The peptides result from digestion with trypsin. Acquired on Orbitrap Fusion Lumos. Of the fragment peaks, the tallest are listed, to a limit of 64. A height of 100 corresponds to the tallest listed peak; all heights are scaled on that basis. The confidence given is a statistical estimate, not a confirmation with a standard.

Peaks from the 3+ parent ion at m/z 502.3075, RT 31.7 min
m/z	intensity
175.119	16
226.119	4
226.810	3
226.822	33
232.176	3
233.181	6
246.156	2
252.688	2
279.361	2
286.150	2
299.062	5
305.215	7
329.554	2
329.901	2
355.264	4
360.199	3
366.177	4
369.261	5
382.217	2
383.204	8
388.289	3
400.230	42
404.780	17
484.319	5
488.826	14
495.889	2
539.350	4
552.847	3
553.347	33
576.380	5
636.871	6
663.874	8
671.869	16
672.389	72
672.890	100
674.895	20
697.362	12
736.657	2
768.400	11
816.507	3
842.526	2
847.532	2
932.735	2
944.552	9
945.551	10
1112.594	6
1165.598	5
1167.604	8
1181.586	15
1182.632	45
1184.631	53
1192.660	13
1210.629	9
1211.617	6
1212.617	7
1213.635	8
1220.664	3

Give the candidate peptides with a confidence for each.
[TMTpro]-K[TMTpro]APAEPQR
Confidence: 99%

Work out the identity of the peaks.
{"175.119": "y(1)", "286.150": "y(2)-NH3", "305.215": "whole tag", "369.261": "b(1)^2+", "382.217": "y(3)-H2O", "383.204": "y(3)-NH3", "400.230": "y(3)", "404.780": "b(2)^2+", "488.826": "b(4)^2+", "553.347": "b(5)^2+", "697.362": "y(6)", "768.400": "y(7)"}

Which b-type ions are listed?
b1, b2, b4 and b5.

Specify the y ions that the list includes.
y1, y3, y6 and y7.

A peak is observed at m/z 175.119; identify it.
At m/z 175.119 the ion is y(1), which denotes the last residue (R), charge 1+.

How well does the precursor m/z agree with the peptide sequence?
The calculated m/z comes out at 502.3079, for an error of -0.8 ppm.